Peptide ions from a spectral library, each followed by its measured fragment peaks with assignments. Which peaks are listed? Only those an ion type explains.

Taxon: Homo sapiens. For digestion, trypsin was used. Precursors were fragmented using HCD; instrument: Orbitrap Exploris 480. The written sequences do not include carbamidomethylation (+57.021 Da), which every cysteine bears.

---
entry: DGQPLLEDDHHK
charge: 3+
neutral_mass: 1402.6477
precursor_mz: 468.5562
mzs: [129.102,130.087,145.061,147.113,173.056,283.104,284.172,301.115,368.519,503.753,543.273,552.277,651.285,762.317,780.329,875.400,893.410]
intensities: [433,233,351,568,762,342,490,200,200,237,482,999,234,315,426,176,741]
ann: ["y1-H2O","y1-NH3","a2","y1","b2","b3-H2O","y2","b3","y9^3","y8^2","y9-H2O^2","y9^2","y5","y6-H2O","y6","y7-H2O","y7"]
Match confidence: very strong, 99%

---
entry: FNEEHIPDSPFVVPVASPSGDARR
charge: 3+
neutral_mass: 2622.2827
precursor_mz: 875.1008
mzs: [120.080,201.632,223.155,251.150,262.118,355.198,374.135,380.193,391.162,402.257,520.204,556.794,583.758,606.327,629.266,657.264,657.294,742.347,745.050,770.347,777.919,821.438,869.095,916.457,918.971,927.478,982.431,984.022,984.520,1052.547,1053.055,1069.458,1094.564,1112.579]
intensities: [46,39,40,19,27,17,25,42,29,17,32,205,32,62,61,222,37,97,30,364,27,260,59,25,39,999,32,91,124,65,92,27,43,127]
ann: ["Imm-F","y3^2","int(HI-CO)","int(HI)","b2","int(PVAS)","b3-NH3","int(EHI)","b3","y3","b4","y11^2","b10^2","y12^2","a5","b5","b11^2","a6","y21^3","b6","y15^2","y16^2","p-H2O^3","y9","y18-NH3^2","y18^2","b8","y19^2","y19^2 iso1","y20^2","y20^2 iso1","b9","y11-H2O","y11"]
Match confidence: very strong, 99%